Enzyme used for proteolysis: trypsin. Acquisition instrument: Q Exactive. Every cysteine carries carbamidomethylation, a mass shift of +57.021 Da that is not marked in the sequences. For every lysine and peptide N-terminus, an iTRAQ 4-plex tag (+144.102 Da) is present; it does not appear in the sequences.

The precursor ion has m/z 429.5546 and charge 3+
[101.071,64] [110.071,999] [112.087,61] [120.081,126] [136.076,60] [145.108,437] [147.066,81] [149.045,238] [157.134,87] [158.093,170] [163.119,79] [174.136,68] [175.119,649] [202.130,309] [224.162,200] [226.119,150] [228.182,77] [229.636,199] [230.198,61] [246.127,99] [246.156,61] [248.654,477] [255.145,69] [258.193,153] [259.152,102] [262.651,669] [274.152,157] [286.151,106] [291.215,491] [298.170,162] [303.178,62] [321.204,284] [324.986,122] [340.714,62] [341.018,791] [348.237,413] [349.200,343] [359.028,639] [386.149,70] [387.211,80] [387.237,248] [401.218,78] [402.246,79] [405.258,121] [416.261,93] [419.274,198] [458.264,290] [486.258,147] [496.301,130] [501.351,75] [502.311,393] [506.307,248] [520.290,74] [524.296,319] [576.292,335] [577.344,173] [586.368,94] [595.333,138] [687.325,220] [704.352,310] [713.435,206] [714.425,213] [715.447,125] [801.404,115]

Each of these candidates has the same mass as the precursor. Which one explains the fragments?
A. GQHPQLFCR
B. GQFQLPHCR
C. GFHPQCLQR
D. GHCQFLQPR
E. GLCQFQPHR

Which one? C, GFHPQCLQR.

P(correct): 99%
Annotated peaks:
- 101.07: immonium Q
- 110.07: immonium H
- 112.09: immonium R-NH3
- 120.08: immonium F
- 145.11: whole tag
- 158.09: y1-NH3
- 174.14: a1
- 175.12: y1
- 202.13: b1
- 286.15: y2-NH3
- 303.18: y2
- 321.20: a2
- 349.20: b2
- 386.15: internal PQC
- 416.26: y3
- 458.26: a3
- 486.26: b3
- 576.29: y4
- 687.33: y5-NH3
- 704.35: y5
- 801.40: y6